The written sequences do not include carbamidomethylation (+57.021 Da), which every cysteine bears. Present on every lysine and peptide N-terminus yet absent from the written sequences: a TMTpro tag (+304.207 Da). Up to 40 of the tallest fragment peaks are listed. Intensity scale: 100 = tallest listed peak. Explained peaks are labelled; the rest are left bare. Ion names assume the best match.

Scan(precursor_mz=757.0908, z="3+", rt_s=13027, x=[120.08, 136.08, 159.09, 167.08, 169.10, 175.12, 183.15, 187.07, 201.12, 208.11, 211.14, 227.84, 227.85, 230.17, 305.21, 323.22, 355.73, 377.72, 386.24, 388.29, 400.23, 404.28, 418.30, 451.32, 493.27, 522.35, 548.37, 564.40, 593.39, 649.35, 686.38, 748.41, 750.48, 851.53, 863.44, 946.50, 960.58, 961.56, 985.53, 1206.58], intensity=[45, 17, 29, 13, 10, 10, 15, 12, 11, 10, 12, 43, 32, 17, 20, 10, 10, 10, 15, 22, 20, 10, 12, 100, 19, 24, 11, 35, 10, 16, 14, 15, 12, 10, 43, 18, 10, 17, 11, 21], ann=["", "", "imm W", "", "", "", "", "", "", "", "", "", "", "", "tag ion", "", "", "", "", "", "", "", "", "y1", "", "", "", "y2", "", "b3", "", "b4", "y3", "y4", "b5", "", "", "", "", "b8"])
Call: NETVDVEDIVTWLK
Estimated confidence: 99%
Mods: only the fixed ones | Monoisotopic mass: 2268.2499 Da | Precursor mass error: +0.3 ppm | Bond coverage: 8 of 13 | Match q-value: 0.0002 | Measured neutral mass: 2268.251 Da | Order taken from the database: N1-T3, V6-D8, I9-V10

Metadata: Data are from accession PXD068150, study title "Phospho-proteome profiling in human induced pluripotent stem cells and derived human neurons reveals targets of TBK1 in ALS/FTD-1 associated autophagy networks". Sample source (organism): Homo sapiens. Conditions of this sample: method: TMTpro 18-plex, Orbitrap HCD MS2. Protein digestion was performed with trypsin. Spectra were acquired by HCD fragmentation.